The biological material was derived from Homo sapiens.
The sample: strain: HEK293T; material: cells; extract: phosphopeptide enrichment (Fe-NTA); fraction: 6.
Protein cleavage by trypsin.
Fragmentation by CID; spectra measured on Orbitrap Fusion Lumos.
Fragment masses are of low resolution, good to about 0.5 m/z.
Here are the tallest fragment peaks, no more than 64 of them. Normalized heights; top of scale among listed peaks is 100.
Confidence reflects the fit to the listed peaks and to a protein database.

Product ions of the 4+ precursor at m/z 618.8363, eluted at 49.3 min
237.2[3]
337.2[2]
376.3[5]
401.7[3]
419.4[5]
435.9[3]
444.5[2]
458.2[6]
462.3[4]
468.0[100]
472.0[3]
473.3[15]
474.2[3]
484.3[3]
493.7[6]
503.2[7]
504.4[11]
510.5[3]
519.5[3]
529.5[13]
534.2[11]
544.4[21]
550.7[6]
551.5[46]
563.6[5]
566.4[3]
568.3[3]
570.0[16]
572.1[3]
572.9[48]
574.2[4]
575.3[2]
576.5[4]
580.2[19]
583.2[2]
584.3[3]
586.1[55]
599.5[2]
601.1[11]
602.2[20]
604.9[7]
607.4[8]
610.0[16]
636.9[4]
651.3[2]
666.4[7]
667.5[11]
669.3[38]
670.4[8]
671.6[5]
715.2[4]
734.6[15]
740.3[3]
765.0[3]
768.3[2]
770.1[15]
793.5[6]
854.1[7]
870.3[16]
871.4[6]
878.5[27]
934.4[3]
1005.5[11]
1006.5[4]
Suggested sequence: (+229.16)-AEPAAPPAAPS(+79.97)TPAPPPAVPK(+229.16) (about even, 50%) / (+229.16)-AEPAAPPAAPST(+79.97)PAPPPAVPK(+229.16) (about even, 50%)
Too few site-determining ions to place the modification firmly.
Protein: Protein PRRC2A (PRRC2A, P48634)
Residues: 506-526
Identified fragments, taking the likeliest candidate: y1 at 376.3; y7²⁺ or b8²⁺ at 468.0; y2 at 473.3; y2 iso1 at 474.2; b4-H2O at 580.2; b11-H3PO4²⁺ at 586.1; y10²⁺ at 602.2; b5-H2O at 651.3; b5 at 669.3; b5 iso1 at 670.4; y12²⁺ or b13²⁺ at 734.6; y5 at 740.3; y13²⁺ or b14²⁺ at 770.1; b9 or y8 at 1005.5